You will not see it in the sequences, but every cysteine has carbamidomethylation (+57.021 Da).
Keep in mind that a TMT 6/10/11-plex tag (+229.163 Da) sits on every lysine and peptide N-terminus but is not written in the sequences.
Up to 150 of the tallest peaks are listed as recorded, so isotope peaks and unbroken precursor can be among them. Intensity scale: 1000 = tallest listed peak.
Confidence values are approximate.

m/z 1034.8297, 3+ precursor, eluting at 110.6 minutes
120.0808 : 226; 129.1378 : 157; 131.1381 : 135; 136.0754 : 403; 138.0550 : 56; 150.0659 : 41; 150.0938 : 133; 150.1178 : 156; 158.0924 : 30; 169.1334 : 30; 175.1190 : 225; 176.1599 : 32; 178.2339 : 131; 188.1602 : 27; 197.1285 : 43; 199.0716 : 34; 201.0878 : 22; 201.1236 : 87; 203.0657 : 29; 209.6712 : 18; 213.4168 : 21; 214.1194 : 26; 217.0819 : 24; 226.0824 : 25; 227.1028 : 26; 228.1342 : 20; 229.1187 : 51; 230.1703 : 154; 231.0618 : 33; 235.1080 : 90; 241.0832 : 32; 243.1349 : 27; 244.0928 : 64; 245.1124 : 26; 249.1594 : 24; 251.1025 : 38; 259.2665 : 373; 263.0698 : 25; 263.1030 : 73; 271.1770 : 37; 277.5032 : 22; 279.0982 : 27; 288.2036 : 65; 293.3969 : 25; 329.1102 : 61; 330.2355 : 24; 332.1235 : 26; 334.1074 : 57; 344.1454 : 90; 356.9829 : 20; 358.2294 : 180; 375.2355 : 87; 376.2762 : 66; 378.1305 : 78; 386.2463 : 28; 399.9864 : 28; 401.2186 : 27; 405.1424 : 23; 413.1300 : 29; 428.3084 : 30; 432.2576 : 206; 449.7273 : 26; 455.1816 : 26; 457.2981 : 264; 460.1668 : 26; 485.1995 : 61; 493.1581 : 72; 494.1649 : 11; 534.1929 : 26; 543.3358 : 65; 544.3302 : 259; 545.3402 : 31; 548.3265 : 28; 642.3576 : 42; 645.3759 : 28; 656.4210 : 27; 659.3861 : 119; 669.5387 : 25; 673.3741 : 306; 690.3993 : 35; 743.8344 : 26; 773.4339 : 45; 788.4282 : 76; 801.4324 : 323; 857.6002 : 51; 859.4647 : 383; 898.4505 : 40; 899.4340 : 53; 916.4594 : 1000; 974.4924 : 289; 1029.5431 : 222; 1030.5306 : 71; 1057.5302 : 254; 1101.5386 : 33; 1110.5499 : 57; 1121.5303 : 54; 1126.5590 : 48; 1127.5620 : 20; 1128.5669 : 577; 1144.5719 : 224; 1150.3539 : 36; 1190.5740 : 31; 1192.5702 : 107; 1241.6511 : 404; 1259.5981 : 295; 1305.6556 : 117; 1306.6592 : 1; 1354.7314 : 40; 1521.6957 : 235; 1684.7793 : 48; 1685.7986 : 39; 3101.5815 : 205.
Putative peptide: QVSEQDLDDFDYIIAM[Oxidation]DAENIGSLR
Estimated confidence: very strong, 99%
Mods: oxidation on M16
Calculated mass: 3101.4702 Da
Precursor error: -0.9 ppm
Share of listed intensity explained: 78%
Bonds covered: 22 of 24
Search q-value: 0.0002
Source protein: Low molecular weight protein-tyrosine-phosphatase YfkJ (yfkJ, O35016)
Position in protein: 73-97
Taxon: Bacillus subtilis
Measured neutral mass: 3101.467 Da
Peak assignments: immonium F 120.0808, tag reporter 129.1378, tag reporter 131.1381, immonium Y 136.0754, y1-NH3+ 158.0924, y1+ 175.1190, int SE-H2O 199.0716, int AE 201.0878, int SL 201.1236, int DD-CO 203.0657, int SE 217.0819, int NI 228.1342, int DL 229.1187, intact tag 230.1703, int DD 231.0618, int DF-CO 235.1080, int QD 244.0928, int DY-CO 251.1025, int M[Oxidation]D 263.0698, int DF 263.1030, y2-NH3+ 271.1770, int DY 279.0982, y2+ 288.2036, a1+ 330.2355, int AM[Oxidation]D 334.1074, int DLD 344.1454, b1+ 358.2294, y3+ 375.2355, int DDF 378.1305, int AM[Oxidation]DA 405.1424, y4+ 432.2576, b2+ 457.2981, int SEQD 460.1668, int DDFD 493.1581, int DDFD isotope 494.1649, b3+ 544.3302, y5+ 545.3402, y6-NH3+ 642.3576, a4+ 645.3759, y6+ 659.3861, b4+ 673.3741, a5+ 773.4339, y7+ 788.4282, b5+ 801.4324, y8+ 859.4647, b6-H2O+ 898.4505, b6-NH3+ 899.4340, b6+ 916.4594, y9+ 974.4924, b7+ 1029.5431, y10-CH4SO+ 1057.5302, y10+ 1121.5303, b8-H2O+ 1126.5590, b8-H2O+ isotope 1127.5620, y11-CH4SO+ 1128.5669, b8+ 1144.5719, y11+ 1192.5702, y12-CH4SO+ 1241.6511, b9+ 1259.5981, y12+ 1305.6556, y12+ isotope 1306.6592, y13-CH4SO+ 1354.7314, b11+ 1521.6957

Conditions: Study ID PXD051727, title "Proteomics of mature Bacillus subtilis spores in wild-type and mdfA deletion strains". Sample species: Bacillus subtilis PY79. Peptides were generated by digestion with trypsin. Acquired on Orbitrap Fusion.